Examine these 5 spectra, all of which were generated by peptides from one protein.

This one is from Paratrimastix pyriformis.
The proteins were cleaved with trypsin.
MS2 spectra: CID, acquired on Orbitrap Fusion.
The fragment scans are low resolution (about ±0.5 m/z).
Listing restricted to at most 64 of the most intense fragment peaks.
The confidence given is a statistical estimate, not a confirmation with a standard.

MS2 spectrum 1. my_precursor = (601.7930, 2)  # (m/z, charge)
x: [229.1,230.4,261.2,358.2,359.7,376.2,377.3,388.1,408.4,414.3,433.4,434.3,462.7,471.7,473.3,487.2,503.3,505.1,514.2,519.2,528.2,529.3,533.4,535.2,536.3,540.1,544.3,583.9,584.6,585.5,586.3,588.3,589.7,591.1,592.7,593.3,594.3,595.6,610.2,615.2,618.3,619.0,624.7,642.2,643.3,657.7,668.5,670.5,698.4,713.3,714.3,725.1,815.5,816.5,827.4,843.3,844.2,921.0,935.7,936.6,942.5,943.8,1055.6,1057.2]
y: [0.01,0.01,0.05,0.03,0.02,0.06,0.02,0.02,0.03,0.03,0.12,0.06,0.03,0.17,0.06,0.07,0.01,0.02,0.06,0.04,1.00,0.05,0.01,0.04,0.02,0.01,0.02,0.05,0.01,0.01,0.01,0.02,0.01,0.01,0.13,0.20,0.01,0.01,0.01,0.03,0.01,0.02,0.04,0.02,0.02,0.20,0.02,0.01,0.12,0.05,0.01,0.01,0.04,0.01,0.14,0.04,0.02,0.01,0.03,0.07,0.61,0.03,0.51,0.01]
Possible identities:
* [TMT6plex]-FGTYEDLE	secure
Interpreted peaks:
261.2	y2
376.2	y3
434.3	b2
535.2	b3
698.4	b4
827.4	b5
942.5	b6
1055.6	b7
358.2	y3-H2O
487.2	y4-H2O
592.7	p-H2O++
536.3	b3 iso1

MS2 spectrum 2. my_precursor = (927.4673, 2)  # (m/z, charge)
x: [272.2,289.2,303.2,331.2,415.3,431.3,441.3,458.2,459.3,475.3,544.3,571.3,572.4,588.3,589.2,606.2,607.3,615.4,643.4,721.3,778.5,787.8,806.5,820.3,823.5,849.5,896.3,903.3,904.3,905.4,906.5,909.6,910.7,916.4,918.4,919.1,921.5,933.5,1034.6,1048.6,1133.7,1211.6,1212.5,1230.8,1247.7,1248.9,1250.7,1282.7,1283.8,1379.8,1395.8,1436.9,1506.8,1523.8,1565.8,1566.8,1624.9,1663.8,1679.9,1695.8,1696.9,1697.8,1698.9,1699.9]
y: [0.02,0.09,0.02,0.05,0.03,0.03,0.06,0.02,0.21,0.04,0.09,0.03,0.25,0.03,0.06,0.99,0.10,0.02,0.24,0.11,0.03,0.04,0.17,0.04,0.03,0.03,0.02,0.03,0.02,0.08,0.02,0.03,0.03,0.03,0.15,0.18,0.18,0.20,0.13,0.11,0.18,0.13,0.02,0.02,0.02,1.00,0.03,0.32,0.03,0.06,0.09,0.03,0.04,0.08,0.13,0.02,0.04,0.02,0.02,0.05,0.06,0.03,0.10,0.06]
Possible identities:
* [TMT6plex]-TQIAYDLVDMGENR	secure
Interpreted peaks:
289.2	y2
475.3	y4
721.3	y6
820.3	y7
933.5	y8
1048.6	y9
1211.6	y10
1282.7	y11
1395.8	y12
1523.8	y13
331.2	b1
459.3	b2
572.4	b3
643.4	b4
806.5	b5
921.5	b6
1034.6	b7
1133.7	b8
1248.9	b9
1379.8	b10
1436.9	b11
1565.8	b12
1679.9	b13
272.2	y2-NH3
458.2	y4-NH3
588.3	y5-H2O
589.2	y5-NH3
916.4	y8-NH3
1506.8	y13-NH3
441.3	b2-H2O
1230.8	b9-H2O
303.2	a1
431.3	a2
544.3	a3
778.5	a5
606.2	y5 or y10++
918.4	p-H2O++
1212.5	y10 iso1
1283.8	y11 iso1
1566.8	b12 iso1

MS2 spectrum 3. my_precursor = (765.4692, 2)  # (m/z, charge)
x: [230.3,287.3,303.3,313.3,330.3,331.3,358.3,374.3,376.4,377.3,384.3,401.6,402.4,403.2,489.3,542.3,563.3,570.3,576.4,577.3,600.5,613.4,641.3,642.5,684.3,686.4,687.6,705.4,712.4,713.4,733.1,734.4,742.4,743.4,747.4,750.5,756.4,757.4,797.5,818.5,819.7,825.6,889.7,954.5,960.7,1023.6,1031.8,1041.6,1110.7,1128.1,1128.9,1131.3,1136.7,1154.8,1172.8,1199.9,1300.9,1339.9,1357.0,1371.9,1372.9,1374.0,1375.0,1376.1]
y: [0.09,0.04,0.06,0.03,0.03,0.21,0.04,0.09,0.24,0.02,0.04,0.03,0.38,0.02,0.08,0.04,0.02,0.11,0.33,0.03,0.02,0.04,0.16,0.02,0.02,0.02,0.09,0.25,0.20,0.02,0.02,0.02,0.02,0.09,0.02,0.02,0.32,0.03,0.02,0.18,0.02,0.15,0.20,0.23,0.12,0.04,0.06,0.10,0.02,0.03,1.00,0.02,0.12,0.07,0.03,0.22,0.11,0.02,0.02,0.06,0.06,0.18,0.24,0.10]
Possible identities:
* [TMT6plex]-TAPAAAIESIK[TMT6plex]	secure
Interpreted peaks:
376.4	y1
489.3	y2
576.4	y3
705.4	y4
818.5	y5
889.7	y6
960.7	y7
1031.8	y8
1128.9	y9
1199.9	y10
600.5	y10++
331.3	b1
402.4	b2
570.3	b4
641.3	b5
712.4	b6
825.6	b7
954.5	b8
1041.6	b9
1154.8	b10
358.3	y1-H2O
687.6	y4-H2O
1110.7	y9-H2O
384.3	b2-H2O
1023.6	b9-H2O
1136.7	b10-H2O
303.3	a1
374.3	a2
542.3	a4
613.4	a5
756.4	p-H2O++
377.3	y1 iso1
403.2	b2 iso1
577.3	y3 iso1
642.5	b5 iso1
713.4	b6 iso1

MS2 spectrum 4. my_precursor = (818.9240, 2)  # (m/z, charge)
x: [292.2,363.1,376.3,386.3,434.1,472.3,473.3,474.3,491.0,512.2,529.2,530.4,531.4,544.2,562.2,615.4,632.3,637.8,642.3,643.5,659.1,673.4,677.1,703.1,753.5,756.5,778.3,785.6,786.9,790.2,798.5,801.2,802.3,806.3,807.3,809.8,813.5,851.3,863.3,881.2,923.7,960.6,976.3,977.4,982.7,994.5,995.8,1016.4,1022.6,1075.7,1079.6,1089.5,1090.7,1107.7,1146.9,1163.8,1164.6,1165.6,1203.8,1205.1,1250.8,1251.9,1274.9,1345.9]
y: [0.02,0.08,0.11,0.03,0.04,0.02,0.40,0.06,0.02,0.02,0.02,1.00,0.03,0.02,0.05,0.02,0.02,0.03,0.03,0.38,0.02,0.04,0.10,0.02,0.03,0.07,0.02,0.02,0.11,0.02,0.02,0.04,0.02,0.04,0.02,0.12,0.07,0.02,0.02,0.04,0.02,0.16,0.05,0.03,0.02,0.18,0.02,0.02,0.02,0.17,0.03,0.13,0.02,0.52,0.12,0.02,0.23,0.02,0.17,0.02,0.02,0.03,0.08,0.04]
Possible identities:
* C[Carbamidomethyl]MAAGADFGLLGPK[TMT6plex]	secure
Interpreted peaks:
376.3	y1
473.3	y2
530.4	y3
643.5	y4
756.5	y5
813.5	y6
960.6	y7
1075.7	y8
1146.9	y9
1203.8	y10
1274.9	y11
1345.9	y12
673.4	y12++
363.1	b3
434.1	b4
562.2	b6
677.1	b7
881.2	b9
994.5	b10
1107.7	b11
1164.6	b12
512.2	y3-H2O
544.2	b6-H2O
806.3	b8-H2O
863.3	b9-H2O
976.3	b10-H2O
1089.5	b11-H2O
809.8	p-H2O++
474.3	y2 iso1
531.4	y3 iso1
807.3	b8-H2O iso1
977.4	b10-H2O iso1
1090.7	b11-H2O iso1
1165.6	b12 iso1

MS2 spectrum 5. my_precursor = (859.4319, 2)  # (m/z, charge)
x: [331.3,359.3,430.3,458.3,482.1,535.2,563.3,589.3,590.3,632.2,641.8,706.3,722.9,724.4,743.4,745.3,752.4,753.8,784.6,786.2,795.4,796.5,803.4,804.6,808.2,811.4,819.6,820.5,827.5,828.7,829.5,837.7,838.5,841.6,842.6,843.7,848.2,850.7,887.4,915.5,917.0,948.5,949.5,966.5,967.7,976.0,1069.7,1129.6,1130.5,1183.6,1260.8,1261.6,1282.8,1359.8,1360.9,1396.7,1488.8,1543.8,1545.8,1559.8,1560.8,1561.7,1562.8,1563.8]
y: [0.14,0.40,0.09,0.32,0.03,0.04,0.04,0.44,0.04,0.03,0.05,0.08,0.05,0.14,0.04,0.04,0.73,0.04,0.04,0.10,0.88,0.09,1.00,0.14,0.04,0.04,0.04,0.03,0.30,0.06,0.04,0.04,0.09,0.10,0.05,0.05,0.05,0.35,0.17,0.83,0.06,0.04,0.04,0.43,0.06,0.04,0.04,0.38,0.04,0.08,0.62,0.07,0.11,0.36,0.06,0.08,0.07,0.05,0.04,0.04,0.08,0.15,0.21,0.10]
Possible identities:
* [TMT6plex]-EVMYYPGNVNFR	secure
Interpreted peaks:
535.2	y4
706.3	y6
803.4	y7
966.5	y8
1129.6	y9
1260.8	y10
1359.8	y11
359.3	b1
458.3	b2
589.3	b3
752.4	b4
915.5	b5
1069.7	b7
1183.6	b8
1282.8	b9
1396.7	b10
1543.8	b11
948.5	y8-H2O
949.5	y8-NH3
331.3	a1
430.3	a2
724.4	a4
887.4	a5
850.7	p-H2O++
590.3	b3 iso1
804.6	y7 iso1
967.7	y8 iso1
1130.5	y9 iso1
1261.6	y10 iso1
1360.9	y11 iso1

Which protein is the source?
Cobalamin synthesis protein P47K (PAPYR_6463, A0ABQ8UME8).

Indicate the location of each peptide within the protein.
CMAAGADFGLLGPK (660-673), FGTYEDLE (733-740), EVMYYPGNVNFR (811-822), TAPAAAIESIK (834-844), TQIAYDLVDMGENR (976-989).

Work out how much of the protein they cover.
59 of 1007 residues covered (6%).